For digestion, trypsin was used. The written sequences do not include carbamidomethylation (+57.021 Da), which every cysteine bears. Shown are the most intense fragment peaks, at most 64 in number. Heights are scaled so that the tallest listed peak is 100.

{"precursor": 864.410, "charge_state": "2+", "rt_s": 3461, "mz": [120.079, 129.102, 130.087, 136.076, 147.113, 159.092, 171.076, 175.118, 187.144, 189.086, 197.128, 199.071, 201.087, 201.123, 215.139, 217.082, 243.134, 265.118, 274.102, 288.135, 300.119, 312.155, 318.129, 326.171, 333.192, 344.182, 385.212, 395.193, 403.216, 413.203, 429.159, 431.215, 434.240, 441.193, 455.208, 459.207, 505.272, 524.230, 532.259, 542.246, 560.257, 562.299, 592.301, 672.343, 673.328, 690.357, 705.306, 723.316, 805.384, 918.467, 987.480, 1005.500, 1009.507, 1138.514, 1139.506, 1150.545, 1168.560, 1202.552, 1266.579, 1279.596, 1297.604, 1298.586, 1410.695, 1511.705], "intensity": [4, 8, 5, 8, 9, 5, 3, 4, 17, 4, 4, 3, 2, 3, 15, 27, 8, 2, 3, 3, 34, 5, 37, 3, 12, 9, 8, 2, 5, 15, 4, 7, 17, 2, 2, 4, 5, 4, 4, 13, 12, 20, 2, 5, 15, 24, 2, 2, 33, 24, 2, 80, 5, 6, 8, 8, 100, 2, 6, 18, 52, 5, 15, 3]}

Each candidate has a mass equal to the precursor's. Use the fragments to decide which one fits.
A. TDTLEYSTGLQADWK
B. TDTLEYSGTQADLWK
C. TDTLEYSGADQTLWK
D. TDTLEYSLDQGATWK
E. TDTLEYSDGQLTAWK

Option D, TDTLEYSLDQGATWK.

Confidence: 0.99
Fragment ions:
- y(1)-H2O, 129.102
- y(1)-NH3, 130.087
- Y immonium, 136.076
- y(1), 147.113
- W immonium, 159.092
- TL-CO internal, 187.144
- a(2), 189.086
- TL-H2O internal, 197.128
- b(2)-H2O, 199.071
- SL internal, 201.123
- TL internal, 215.139
- b(2), 217.082
- LE internal, 243.134
- TW internal, 288.135
- b(3)-H2O, 300.119
- b(3), 318.129
- TLE-H2O internal, 326.171
- y(2), 333.192
- TLE internal, 344.182
- a(4), 403.216
- b(4)-H2O, 413.203
- b(4), 431.215
- y(3), 434.240
- DTLE internal, 459.207
- y(4), 505.272
- a(5), 532.259
- b(5)-H2O, 542.246
- b(5), 560.257
- y(5), 562.299
- y(6)-H2O, 672.343
- y(6)-NH3, 673.328
- y(6), 690.357
- b(6)-H2O, 705.306
- b(6), 723.316
- y(7), 805.384
- y(8), 918.467
- y(9)-H2O, 987.480
- y(9), 1005.500
- y(10)-H2O, 1150.545
- y(10), 1168.560
- y(11)-H2O, 1279.596
- y(11), 1297.604
- y(12), 1410.695